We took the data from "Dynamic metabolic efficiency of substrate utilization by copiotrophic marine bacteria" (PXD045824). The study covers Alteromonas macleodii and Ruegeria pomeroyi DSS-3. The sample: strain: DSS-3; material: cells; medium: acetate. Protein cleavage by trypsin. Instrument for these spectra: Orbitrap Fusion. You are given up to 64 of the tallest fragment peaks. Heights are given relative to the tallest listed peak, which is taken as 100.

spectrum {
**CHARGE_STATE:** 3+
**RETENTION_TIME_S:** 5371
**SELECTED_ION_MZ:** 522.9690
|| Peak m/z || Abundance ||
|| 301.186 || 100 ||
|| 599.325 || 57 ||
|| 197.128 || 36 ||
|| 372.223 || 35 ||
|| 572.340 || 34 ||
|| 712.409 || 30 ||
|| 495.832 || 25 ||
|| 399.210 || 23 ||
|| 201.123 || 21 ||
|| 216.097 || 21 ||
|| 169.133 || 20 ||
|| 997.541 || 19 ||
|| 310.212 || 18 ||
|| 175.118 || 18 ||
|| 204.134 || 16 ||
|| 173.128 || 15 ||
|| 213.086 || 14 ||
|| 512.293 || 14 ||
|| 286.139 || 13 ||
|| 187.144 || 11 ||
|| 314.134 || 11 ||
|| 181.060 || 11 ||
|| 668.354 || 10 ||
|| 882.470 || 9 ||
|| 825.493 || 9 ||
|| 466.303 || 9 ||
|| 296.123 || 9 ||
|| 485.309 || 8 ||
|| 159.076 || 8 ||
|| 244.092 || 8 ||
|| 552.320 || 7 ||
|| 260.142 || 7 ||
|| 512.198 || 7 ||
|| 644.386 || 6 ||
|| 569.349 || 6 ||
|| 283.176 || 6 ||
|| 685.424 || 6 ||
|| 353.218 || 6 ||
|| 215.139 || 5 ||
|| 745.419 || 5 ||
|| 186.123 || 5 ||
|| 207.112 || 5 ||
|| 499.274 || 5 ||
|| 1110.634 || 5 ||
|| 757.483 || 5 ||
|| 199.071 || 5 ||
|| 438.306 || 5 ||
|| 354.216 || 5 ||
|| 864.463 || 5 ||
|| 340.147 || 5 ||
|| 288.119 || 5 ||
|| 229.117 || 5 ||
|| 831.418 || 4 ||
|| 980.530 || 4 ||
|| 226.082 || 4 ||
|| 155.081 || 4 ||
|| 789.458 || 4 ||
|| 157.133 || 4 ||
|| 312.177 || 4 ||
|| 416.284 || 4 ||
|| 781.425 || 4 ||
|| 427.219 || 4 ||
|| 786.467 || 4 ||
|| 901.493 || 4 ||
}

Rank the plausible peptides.
MKPVLPDTLSIAPGK
Estimated confidence: firm, 99%

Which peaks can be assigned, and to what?
- y2-H2O, 186.123
- y2, 204.134
- b2, 260.142
- y3-H2O, 283.176
- internal PDT-H2O, 296.123
- y3, 301.186
- internal PVL, 310.212
- internal PDT, 314.134
- y4-H2O, 354.216
- y4, 372.223
- internal LPDT, 427.219
- internal KPVL, 438.306
- y5, 485.309
- b5-NH3, 552.320
- b5, 569.349
- y6, 572.340
- y7, 685.424
- b7, 781.425
- y8, 786.467
- b8-H2O, 864.463
- b8, 882.470
- y9, 901.493
- y10-H2O, 980.530
Likely interfering peptide: SQQDIGDILSISHR/3 at m/z 523.61, with y1 175.118, b2 216.097, y2 312.177, y3 399.210, y4 512.293, y5 599.325, y6 712.409, y7 825.493, y9 997.541